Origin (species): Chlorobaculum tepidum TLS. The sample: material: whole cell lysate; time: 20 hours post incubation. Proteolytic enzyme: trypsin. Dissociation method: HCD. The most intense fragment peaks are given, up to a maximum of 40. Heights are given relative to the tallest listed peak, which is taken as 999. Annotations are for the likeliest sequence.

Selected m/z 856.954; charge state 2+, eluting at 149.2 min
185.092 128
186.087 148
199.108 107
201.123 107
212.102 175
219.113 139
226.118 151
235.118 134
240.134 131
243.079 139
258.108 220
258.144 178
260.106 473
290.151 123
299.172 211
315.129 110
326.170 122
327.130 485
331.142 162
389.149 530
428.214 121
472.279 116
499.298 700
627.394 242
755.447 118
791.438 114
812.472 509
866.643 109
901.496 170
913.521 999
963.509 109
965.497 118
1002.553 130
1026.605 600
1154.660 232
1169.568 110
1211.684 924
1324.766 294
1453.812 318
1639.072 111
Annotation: y8 913.521, y11 1211.684, y4 499.298, y9 1026.605, b3 389.149, y7 812.472, b2 260.106, y13 1453.812, y12 1324.766, y5 627.394, y10 1154.660, internal-QE 258.108, internal-LGQ 299.172, internal-PQ 226.118, internal-GQ 186.087, b2-17 243.079, internal-QELG 428.214, y6 755.447, y14^2 791.438
First choice: MQELGQITGQKPQVR (90%)
Modifications: none | Formula: C72H125N23O23S | Calculated monoisotopic mass: 1711.9039 Da | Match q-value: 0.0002 | Source protein: Large ribosomal subunit protein uL5 (rplE, Q8KAI4) | Residues: 55-69 | Species: Chlorobaculum tepidum | Peptide ends: one end was not made by the enzyme | Order not fixed by the main ion series: P12-R15